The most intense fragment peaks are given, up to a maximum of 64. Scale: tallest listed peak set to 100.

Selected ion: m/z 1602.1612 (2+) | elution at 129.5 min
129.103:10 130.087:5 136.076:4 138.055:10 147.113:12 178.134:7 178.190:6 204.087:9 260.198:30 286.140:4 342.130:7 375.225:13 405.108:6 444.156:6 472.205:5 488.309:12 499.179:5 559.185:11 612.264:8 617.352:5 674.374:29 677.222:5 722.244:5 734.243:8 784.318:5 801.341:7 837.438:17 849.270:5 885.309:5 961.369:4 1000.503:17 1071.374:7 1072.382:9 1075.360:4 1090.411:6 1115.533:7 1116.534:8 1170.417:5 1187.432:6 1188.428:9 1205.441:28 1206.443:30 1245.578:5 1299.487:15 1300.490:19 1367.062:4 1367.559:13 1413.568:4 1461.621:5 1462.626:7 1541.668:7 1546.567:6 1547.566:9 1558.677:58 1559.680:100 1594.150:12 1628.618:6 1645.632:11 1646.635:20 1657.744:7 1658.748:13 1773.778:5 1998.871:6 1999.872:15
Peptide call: IGDADGTGNC[Carbamidomethyl]EDPEDVPGC[Carbamidomethyl]EDYYGELDLK
Estimated probability: 99%
Modifications: carbamidomethylation on C10 and carbamidomethylation on C19
Precursor mass error: +6.6 ppm
Intensity explained: 75%
Bonds covered: 18 of 28
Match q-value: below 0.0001
Protein: Gasp (733010, Q1HPN5)
Protein positions: 201-229
Species: Bombyx mori
Residues whose order the peaks leave open: I1-D3, A4-D5, G6-N9, P13-D15, G18-E20
Marked peaks:
* 147.11 = y1+
* 260.20 = y2+
* 375.23 = y3+
* 488.31 = y4+
* 617.35 = y5+
* 674.37 = y6+
* 837.44 = y7+
* 1000.50 = y8+
* 1115.53 = y9+
* 1461.62 = y12+
* 1558.68 = y13+
* 1657.74 = y14+
* 1998.87 = y17+
* 286.14 = b3+
* 472.21 = b5+
* 801.34 = b9+
* 961.37 = b10+
* 1090.41 = b11+
* 1205.44 = b12+
* 1546.57 = b15+
* 1645.63 = b16+
* 129.10 = y1-H2O+
* 130.09 = y1-NH3+
* 612.26 = b7-H2O+
* 784.32 = b9-NH3+
* 1187.43 = b12-H2O+
* 1628.62 = b16-NH3+
* 342.13 = internal EDP
* 405.11 = internal C[Carbamidomethyl]ED
* 444.16 = internal PGC[Carbamidomethyl]E
* 559.19 = internal PGC[Carbamidomethyl]ED
* 722.24 = internal PGC[Carbamidomethyl]EDY
* 136.08 = immonium Y
* 1116.53 = y9+ M+1
* 1188.43 = b12-H2O+ M+1
* 1206.44 = b12+ M+1
* 1462.63 = y12+ M+1
* 1547.57 = b15+ M+1
* 1559.68 = y13+ M+1
* 1646.64 = b16+ M+1
* 1658.75 = y14+ M+1

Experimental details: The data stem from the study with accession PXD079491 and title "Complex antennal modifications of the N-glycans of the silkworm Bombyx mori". Taxonomy: Bombyx mori. Silkworm proteins, HILIC-enriched and trypsin-digested in solution (or gel bands in-gel digested), run on an Ultimate 3000 nano-HPLC with PepMap precolumn and a Q Exactive HF by LC-MS/MS. Conditions of this sample: extract: HILIC glycopeptide enrichment, trypsin in-solution digest. The protein sample was treated with trypsin for digestion. Precursors were fragmented using HCD; instrument: Q Exactive HF.